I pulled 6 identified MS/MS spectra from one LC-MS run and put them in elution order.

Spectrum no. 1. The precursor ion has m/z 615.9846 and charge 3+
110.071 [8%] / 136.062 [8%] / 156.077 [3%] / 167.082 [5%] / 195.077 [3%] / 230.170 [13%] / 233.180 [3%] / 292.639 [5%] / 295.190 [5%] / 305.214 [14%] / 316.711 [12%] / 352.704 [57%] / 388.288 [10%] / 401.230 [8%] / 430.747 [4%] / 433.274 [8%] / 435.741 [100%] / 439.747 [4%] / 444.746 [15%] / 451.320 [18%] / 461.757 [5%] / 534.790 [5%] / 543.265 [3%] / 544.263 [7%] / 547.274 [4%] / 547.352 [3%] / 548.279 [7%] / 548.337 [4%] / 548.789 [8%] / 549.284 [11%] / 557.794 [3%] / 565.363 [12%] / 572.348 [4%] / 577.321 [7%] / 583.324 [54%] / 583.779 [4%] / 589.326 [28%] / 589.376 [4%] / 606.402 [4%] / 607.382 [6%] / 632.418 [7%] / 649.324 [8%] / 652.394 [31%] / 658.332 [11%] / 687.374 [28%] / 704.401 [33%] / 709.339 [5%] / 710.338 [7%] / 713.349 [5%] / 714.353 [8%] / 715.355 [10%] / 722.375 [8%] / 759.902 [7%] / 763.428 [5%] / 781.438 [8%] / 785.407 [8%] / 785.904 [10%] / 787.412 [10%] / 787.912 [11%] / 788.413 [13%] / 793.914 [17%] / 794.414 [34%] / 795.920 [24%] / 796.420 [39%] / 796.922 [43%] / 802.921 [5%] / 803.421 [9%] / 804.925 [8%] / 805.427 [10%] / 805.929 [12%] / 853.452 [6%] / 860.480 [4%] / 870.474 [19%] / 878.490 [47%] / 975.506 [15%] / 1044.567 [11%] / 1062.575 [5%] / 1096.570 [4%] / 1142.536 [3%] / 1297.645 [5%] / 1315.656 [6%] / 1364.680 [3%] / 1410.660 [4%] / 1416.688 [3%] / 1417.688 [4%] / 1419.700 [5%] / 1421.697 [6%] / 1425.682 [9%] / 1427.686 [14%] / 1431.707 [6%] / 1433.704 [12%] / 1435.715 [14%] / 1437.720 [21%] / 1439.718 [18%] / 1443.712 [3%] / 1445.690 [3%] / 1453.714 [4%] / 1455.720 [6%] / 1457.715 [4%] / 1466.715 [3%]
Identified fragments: 451.320 y1 +K(tmtpro) | 565.363 y2 +N | 652.394 y3 +S | 781.438 y4 +E | 878.490 y5 +P | 439.747 y5^2+ | 1142.536 y7 +PS(ph) | 433.274 b1 +(tmtpro)-Q | 589.376 b2 +R | 295.190 b2^2+ | 704.401 b3 +D | 352.704 b3^2+ | 401.230 b4^2+ +P | 547.352 y2-18 | 548.337 y2-17 | 763.428 y4-18 | 860.480 y5-18 | 430.747 y5-18^2+ | 1044.567 y7-98 | 572.348 b2-17 | 687.374 b3-17 | 870.474 b5-98 | 435.741 b5-98^2+ | 1096.570 b7-98 | 548.789 b7-98^2+ | 1297.645 b9-98 | 649.324 b9-98^2+ | 583.324 precursor-98^3+ | 305.214 tag ion
Best candidate: (tmtpro)-QRDPS(ph)PESNK(tmtpro) (prob. 99%)

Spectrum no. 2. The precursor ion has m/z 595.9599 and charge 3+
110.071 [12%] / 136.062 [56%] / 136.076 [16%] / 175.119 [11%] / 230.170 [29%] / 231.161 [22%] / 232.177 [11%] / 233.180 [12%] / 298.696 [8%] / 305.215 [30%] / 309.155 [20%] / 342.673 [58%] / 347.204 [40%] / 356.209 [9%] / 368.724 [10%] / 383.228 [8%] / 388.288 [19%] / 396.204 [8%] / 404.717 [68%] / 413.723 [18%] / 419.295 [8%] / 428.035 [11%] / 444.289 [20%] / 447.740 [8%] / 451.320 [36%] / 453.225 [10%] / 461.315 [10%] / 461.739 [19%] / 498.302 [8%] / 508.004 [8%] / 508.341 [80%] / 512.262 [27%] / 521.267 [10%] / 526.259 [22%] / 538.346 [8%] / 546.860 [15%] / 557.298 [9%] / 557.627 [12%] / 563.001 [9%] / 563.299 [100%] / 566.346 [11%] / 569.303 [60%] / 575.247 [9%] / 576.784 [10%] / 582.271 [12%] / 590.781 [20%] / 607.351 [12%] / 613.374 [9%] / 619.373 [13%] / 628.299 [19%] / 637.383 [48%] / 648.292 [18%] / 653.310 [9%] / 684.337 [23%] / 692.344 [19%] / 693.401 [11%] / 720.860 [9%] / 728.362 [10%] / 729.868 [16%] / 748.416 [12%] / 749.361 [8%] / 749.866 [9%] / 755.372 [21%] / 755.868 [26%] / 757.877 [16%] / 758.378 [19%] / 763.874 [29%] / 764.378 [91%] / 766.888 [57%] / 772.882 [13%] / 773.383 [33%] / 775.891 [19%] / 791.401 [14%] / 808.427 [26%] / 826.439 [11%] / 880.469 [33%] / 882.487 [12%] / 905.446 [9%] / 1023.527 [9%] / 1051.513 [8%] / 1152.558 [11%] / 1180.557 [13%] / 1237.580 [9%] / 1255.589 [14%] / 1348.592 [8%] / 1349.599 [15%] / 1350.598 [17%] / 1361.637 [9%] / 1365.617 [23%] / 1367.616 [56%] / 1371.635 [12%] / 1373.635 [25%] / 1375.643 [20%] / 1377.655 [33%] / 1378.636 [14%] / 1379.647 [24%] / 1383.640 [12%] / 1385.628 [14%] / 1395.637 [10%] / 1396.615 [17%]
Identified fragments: 451.320 y1 +K(tmtpro) | 508.341 y2 +G | 637.383 y3 +E | 880.469 y5 +NE | 461.315 b1 +(tmtpro)-R | 231.161 b1^2+ | 575.247 b6^2+ | 619.373 y3-18 | 748.416 y4-18 | 607.351 b2-17 | 693.401 b3-98 | 347.204 b3-98^2+ | 808.427 b4-98 | 404.717 b4-98^2+ | 461.739 b5-98^2+ | 1051.513 b6-98 | 526.259 b6-98^2+ | 1180.557 b7-98 | 590.781 b7-98^2+ | 1237.580 b8-98 | 563.299 precursor-98^3+ | 136.076 immonium Y | 305.215 tag ion
Best candidate: (tmtpro)-RYS(ph)DNEEGK(tmtpro) (prob. 99%)

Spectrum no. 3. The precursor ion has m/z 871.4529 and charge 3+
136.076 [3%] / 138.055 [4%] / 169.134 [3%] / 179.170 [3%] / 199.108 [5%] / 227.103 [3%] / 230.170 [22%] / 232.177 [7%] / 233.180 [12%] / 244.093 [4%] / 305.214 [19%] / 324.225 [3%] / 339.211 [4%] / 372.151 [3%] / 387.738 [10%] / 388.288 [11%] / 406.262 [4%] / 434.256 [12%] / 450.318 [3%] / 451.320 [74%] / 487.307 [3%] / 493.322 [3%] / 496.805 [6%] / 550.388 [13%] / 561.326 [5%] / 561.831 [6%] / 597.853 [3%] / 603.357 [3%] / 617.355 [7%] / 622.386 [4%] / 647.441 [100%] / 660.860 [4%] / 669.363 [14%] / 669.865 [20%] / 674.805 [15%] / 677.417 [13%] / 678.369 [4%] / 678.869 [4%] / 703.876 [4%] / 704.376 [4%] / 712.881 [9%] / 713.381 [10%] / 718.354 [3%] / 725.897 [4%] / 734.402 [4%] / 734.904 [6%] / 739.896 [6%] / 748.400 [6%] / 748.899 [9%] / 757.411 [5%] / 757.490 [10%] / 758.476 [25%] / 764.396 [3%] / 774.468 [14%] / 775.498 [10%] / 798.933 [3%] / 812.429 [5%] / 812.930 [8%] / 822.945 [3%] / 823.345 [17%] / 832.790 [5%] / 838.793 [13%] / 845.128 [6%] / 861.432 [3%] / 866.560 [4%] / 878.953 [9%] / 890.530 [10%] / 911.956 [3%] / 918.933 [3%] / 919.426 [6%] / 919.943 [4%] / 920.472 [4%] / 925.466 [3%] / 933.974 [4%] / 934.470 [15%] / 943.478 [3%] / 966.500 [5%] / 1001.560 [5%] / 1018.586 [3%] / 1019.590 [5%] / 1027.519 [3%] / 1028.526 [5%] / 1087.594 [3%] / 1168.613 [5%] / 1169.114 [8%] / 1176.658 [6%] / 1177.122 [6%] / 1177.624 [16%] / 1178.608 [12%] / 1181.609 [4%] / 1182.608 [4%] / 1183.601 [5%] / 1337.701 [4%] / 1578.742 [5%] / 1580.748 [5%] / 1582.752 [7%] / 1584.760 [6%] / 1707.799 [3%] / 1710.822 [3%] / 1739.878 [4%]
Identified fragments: 451.320 y1 +K(tmtpro) | 550.388 y2 +V | 647.441 y3 +P | 324.225 y3^2+ | 775.498 y4 +Q | 890.530 y5 +D | 1018.586 y6 +Q | 1176.658 y8 +SA | 434.256 b1 +(tmtpro)-E | 866.560 b2 +K(tmtpro) | 718.354 b7^2+ | 861.432 b10^2+ +SAQ | 918.933 b11^2+ +D | 757.490 y4-18 | 758.476 y4-17 | 1001.560 y6-17 | 496.805 b4-98^2+ | 561.326 b5-98^2+ | 1337.701 b7-98 | 669.363 b7-98^2+ | 712.881 b8-98^2+ | 748.400 b9-98^2+ | 812.429 b10-98^2+ | 933.974 b12-98^2+ | 406.262 a1 | 372.151 int(QDQ) | 305.214 tag ion | 561.831 b5-98^2+ isotope | 669.865 b7-98^2+ isotope | 713.381 b8-98^2+ isotope | 748.899 b9-98^2+ isotope | 812.930 b10-98^2+ isotope | 919.426 b11^2+ isotope | 934.470 b12-98^2+ isotope | 1019.590 y6 isotope
Best candidate: (tmtpro)-EK(tmtpro)GS(ph)ETDSAQDQPVK(tmtpro) with an M+1 precursor (prob. 99%)

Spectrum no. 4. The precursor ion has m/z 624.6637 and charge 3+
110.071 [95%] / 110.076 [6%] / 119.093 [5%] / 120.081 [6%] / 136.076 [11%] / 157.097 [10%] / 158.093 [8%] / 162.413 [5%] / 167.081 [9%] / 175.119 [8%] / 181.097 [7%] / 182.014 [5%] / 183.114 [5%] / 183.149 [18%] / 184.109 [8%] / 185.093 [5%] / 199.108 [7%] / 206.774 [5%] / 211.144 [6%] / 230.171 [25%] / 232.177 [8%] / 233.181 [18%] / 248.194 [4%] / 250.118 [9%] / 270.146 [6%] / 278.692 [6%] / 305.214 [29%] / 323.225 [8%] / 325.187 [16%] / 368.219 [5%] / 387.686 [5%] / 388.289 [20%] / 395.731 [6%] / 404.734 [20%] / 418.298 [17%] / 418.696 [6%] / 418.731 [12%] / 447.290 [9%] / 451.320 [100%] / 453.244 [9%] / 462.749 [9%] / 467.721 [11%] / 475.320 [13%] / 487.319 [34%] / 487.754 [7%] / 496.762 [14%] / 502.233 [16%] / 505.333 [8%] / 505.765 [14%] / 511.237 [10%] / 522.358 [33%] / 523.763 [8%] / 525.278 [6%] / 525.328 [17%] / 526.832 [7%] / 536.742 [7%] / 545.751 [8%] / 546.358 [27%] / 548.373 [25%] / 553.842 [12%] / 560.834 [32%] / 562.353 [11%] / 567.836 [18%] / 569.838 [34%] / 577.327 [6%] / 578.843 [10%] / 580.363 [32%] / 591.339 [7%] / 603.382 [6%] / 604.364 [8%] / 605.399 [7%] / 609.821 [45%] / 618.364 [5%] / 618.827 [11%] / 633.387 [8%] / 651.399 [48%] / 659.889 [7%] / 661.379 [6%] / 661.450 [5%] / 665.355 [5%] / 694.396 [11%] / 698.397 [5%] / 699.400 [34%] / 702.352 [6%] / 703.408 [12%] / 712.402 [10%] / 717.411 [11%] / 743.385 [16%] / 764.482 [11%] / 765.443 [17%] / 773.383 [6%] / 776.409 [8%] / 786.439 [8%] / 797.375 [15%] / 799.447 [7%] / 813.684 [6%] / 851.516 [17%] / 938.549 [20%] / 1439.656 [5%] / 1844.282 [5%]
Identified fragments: 451.320 y1 +K(tmtpro) | 522.358 y2 +A | 651.399 y3 +E | 764.482 y4 +L | 851.516 y5 +S | 938.549 y6 +S | 418.298 b1 +(tmtpro)-L | 797.375 b4 +S(ph)PD | 467.721 b5^2+ +H | 511.237 b6^2+ +S | 505.333 y2-17 | 633.387 y3-18 | 487.319 b2-98 | 699.400 b4-98 | 418.731 b5-98^2+ | 502.233 b6-18^2+ | 505.765 b7-98^2+ | 545.751 b7-18^2+ | 110.071 immonium H | 305.214 tag ion
Best candidate: (tmtpro)-LS(ph)PDHSSLEAK(tmtpro) (prob. 99%)

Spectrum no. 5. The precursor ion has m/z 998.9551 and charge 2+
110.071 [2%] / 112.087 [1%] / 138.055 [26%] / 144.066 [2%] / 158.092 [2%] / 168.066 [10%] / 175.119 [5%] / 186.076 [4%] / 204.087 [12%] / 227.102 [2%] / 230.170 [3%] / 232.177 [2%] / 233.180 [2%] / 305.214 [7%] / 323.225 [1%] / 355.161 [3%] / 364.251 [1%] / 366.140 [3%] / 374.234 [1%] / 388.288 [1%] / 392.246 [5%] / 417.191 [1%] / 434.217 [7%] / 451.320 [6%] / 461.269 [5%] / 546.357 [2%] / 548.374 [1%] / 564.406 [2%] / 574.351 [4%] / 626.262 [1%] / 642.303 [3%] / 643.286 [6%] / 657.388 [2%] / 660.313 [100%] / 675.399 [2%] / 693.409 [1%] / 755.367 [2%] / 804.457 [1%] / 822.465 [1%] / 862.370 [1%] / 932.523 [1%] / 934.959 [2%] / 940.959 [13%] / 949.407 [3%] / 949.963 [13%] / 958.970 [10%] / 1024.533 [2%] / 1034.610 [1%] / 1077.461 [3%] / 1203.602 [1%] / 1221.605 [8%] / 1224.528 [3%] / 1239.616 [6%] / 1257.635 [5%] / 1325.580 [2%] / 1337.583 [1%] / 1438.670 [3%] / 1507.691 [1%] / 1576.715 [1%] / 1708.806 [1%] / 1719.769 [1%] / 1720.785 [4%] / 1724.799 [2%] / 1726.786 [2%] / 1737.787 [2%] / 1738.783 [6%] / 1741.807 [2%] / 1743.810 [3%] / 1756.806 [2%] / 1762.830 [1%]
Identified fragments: 175.119 y1 +R | 434.217 y3 +QM | 660.313 y5 +PE | 862.370 y7 +SD | 949.407 y8 +S | 1077.461 y9 +Q | 1224.528 y10 +F | 1325.580 y11 +T | 1438.670 y12 +L | 392.246 b1 +(tmtpro)-S | 1337.583 b9 | 158.092 y1-17 | 417.191 y3-17 | 642.303 y5-18 | 643.286 y5-17 | 1507.691 y13-98 | 461.269 b2-98 | 574.351 b3-98 | 675.399 b4-98 | 755.367 b4-18 | 822.465 b5-98 | 1239.616 b9-98 | 1724.799 b13-98 | 364.251 a1 | 949.963 precursor-98^2+ | 227.102 int(PE) | 355.161 int(PEQ) | 112.087 immonium R-17 | 305.214 tag ion
Best candidate: (tmtpro)-SS(ph)LTFQSSDPEQMR (prob. 95%)

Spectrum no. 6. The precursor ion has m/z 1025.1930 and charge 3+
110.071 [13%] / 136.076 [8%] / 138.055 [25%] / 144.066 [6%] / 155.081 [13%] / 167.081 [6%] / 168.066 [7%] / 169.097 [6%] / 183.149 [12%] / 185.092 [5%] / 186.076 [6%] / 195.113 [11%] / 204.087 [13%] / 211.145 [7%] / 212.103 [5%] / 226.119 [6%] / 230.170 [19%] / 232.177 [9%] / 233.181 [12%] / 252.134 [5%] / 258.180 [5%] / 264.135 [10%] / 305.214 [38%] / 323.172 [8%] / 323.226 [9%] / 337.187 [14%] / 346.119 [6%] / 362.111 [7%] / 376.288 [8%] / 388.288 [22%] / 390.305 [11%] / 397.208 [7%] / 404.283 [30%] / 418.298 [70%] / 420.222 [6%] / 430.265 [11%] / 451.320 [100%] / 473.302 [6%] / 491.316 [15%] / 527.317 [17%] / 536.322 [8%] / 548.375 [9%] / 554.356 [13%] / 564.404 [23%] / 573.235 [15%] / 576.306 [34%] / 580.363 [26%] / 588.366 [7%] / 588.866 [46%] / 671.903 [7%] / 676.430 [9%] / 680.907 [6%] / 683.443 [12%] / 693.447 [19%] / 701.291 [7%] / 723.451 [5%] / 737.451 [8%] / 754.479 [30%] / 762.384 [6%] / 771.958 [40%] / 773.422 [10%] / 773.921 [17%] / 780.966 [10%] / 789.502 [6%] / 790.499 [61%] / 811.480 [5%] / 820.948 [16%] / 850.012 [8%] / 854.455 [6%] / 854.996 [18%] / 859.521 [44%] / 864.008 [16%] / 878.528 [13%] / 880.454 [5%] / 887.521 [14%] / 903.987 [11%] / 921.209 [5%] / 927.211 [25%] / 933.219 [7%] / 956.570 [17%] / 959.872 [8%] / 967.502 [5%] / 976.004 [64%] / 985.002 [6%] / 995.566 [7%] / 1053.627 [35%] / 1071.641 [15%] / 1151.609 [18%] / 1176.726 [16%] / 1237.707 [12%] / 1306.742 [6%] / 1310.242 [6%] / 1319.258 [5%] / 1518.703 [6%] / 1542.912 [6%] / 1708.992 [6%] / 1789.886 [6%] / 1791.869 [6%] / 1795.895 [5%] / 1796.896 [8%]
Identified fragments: 451.320 y1 +K(tmtpro) | 580.363 y2 +E | 693.447 y3 +L | 790.499 y4 +P | 1151.609 y7 +PPS(ph) | 576.306 y7^2+ | 404.283 b1 +(tmtpro)-V | 491.316 b2 +S | 588.366 b3 +P | 554.356 b5^2+ +SK(tmtpro) | 859.521 y5-98 | 430.265 y5-98^2+ | 956.570 y6-98 | 1053.627 y7-98 | 527.317 y7-98^2+ | 1237.707 y9-98 | 473.302 b2-18 | 1176.726 b6-98 | 588.866 b6-98^2+ | 680.907 b8-98^2+ | 737.451 b9-98^2+ | 820.948 b10-98^2+ | 376.288 a1 | 362.111 int(PPS(ph)) | 701.291 int(PPS(ph)PLE) | 305.214 tag ion
Best candidate: (tmtpro)-VSPSK(tmtpro)S(ph)PSLS(ph)PSPPS(ph)PLEK(tmtpro) (prob. 90%); or (tmtpro)-VSPSK(tmtpro)S(ph)PSLSPS(ph)PPS(ph)PLEK(tmtpro) (prob. 5%)
The peaks do not settle the modification site.

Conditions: The material is from Homo sapiens. Recorded for this sample: strain: HEC-50B; material: cells; time: 12 days culture; extract: phosphopeptides (Fe-NTA enrichment); mixed conditions: wild type and MAPK14 knockout, 2D monolayer and 3D spheroid; fraction: 2. The digesting enzyme was trypsin. MS2 spectra: HCD, acquired on Orbitrap Exploris 480.